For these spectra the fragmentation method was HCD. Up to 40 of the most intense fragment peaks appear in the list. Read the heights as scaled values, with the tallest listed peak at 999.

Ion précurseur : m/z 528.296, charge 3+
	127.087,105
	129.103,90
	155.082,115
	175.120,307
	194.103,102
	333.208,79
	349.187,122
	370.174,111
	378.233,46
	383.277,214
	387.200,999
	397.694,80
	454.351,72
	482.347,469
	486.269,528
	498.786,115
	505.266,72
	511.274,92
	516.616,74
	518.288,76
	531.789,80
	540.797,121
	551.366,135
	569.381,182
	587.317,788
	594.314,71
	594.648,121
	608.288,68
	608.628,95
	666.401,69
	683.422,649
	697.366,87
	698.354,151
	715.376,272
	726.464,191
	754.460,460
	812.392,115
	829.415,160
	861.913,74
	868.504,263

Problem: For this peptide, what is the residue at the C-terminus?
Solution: R (arginine).

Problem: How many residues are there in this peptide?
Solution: 14 residues in total.

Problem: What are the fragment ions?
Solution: y1 +R 175.120 | y3 +PD 387.200 | y3++ 194.103 | y4 +V 486.269 | y5 +T 587.317 | y6 +Q 715.376 | y7 +N 829.415 | b3 +RLL 383.277 | b4 +V 482.347 | b5 +S 569.381 | b6 +N 683.422 | b7 +A 754.460 | b8 +N 868.504 | b9++ +Q 498.786 | y3-NH3 370.174 | y6-H2O 697.366 | y6-NH3 698.354 | y6-H2O++ 349.187 | y7-NH3 812.392 | b2-NH3++ 127.087 | b5-H2O 551.366 | b6-NH3 666.401 | b6-H2O++ 333.208 | b10-NH3++ 540.797 | a4 454.351 | a7 726.464

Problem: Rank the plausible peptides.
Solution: RLLVSNANQTVPDR
Match probability: 0.99

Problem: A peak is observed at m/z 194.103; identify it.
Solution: The signal at m/z 194.103 corresponds to y3++, namely the last 3 residues (PDR), charge 2+.

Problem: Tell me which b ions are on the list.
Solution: b3, b4, b5, b6, b7, b8 and b9.

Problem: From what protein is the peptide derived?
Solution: E3 ubiquitin-protein ligase RNF146 (RNF146, Q9NTX7), residues 312 to 325.

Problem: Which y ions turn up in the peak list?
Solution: y1, y3, y4, y5, y6 and y7.